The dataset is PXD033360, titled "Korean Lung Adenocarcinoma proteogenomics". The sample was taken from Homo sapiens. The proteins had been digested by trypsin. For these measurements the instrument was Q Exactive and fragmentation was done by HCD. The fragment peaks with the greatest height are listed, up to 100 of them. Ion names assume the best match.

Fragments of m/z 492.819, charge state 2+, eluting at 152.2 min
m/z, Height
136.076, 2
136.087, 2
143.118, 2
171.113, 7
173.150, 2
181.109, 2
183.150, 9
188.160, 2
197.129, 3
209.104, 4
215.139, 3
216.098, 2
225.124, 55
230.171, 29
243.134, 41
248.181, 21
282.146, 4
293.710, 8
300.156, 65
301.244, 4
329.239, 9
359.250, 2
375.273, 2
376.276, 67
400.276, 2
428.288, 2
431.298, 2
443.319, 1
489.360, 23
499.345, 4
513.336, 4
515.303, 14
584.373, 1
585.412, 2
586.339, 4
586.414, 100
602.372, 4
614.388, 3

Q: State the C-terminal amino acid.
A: K, that is, lysine.

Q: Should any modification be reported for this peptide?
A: Yes. The peptide carries the following: acetylation on the N-terminus and a TMT 6/10/11-plex tag on K7.

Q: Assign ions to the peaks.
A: 143.118 is IG-CO internal, 171.113 is IG internal, 197.129 is VP internal, 215.139 is a2, 225.124 is b2-H2O, 230.171 is cleaved tag, 243.134 is b2, 282.146 is b3-H2O, 300.156 is b3, 359.250 is y1-NH3, 376.276 is y1, 489.360 is y2, 586.414 is y3

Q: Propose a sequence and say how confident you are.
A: [+42.0106]-SIGVPIK[+229.1629]
Est. probability: 0.99
Close rivals: none in contention